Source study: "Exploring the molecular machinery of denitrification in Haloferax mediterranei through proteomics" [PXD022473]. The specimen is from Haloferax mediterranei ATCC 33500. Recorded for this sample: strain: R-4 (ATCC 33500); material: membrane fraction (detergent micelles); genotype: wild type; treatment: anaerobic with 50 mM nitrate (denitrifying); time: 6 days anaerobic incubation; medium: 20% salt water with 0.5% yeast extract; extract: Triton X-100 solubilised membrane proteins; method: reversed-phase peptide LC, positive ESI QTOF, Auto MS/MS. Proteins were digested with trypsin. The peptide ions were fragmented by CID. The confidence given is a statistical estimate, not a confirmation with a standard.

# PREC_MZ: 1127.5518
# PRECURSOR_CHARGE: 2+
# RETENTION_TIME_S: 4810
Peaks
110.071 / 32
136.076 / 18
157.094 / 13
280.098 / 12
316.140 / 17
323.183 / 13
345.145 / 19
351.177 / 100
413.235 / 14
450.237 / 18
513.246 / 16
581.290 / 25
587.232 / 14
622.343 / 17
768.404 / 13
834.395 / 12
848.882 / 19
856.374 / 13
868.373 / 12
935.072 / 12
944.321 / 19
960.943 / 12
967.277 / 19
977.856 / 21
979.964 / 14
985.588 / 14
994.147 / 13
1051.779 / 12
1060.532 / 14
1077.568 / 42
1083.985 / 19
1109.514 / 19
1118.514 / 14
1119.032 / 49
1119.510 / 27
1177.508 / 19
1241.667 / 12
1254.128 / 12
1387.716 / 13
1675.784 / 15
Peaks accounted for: 1077.568 [y11], 1387.716 [y13], 351.177 [b3], 450.237 [b4], 581.290 [b5], 1177.508 [b10], 1060.532 [y11-NH3], 323.183 [a3], 1119.032 [p-NH3 2+], 513.246 [internal PGGMLG], 110.071 [immonium H], 136.076 [immonium Y]
Match: VNHVMNGDFYPGGMLGGVVYK
P(correct): 0.90
Mods: none | Calculated monoisotopic mass: 2253.0711 Da | Mass error: +8.0 ppm | Backbone bonds with an ion: 5 of 20 | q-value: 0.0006 | From protein: Membrane protein (aniA, I3R6M2) | Position in protein: 346-366 | Neutral mass: 2253.089 Da | Order taken from the database: V1-H3, N6-D8, F9-Y10, P11-K21